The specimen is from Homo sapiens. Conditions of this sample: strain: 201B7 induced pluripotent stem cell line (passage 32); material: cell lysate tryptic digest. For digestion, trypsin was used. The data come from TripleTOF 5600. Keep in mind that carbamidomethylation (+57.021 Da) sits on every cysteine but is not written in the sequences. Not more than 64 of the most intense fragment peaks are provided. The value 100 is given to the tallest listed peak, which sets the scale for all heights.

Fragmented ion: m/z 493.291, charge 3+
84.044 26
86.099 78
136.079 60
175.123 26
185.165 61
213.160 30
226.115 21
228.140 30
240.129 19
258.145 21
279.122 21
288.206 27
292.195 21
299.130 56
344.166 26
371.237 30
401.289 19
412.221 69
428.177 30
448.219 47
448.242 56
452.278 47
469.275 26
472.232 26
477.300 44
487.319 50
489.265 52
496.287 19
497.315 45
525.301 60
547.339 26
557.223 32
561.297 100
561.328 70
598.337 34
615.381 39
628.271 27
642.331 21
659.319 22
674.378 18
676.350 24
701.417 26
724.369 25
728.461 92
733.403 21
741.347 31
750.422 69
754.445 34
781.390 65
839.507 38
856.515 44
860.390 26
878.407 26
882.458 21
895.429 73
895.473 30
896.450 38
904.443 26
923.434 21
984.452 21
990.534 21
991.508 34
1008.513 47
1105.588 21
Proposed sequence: LPSNLPQLQNLIK (firm)
PTMs: none
Monoisotopic mass: 1476.8664 Da
Cleavages seen: 7 of 12
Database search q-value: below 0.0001
Measured neutral mass: 1476.851 Da
Fragment ions:
84.044 26 Q-NH3 immonium
86.099 78 L/I immonium
136.079 60 unassigned
175.123 26 unassigned
185.165 61 unassigned
213.160 30 unassigned
226.115 21 unassigned
228.140 30 unassigned
240.129 19 unassigned
258.145 21 unassigned
279.122 21 unassigned
288.206 27 unassigned
292.195 21 unassigned
299.130 56 unassigned
344.166 26 unassigned
371.237 30 unassigned
401.289 19 unassigned
412.221 69 b4
428.177 30 unassigned
448.219 47 unassigned
448.242 56 unassigned
452.278 47 unassigned
469.275 26 internal LQNL
472.232 26 unassigned
477.300 44 y8++
487.319 50 y4
489.265 52 unassigned
496.287 19 unassigned
497.315 45 unassigned
525.301 60 b5
547.339 26 unassigned
557.223 32 unassigned
561.297 100 unassigned
561.328 70 unassigned
598.337 34 unassigned
615.381 39 y5
628.271 27 unassigned
642.331 21 unassigned
659.319 22 unassigned
674.378 18 y12-NH3++
676.350 24 unassigned
701.417 26 unassigned
724.369 25 unassigned
728.461 92 y6
733.403 21 unassigned
741.347 31 unassigned
750.422 69 b7
754.445 34 unassigned
781.390 65 unassigned
839.507 38 y7-NH3
856.515 44 y7
860.390 26 unassigned
878.407 26 unassigned
882.458 21 unassigned
895.429 73 unassigned
895.473 30 unassigned
896.450 38 unassigned
904.443 26 unassigned
923.434 21 unassigned
984.452 21 unassigned
990.534 21 unassigned
991.508 34 unassigned
1008.513 47 unassigned
1105.588 21 b10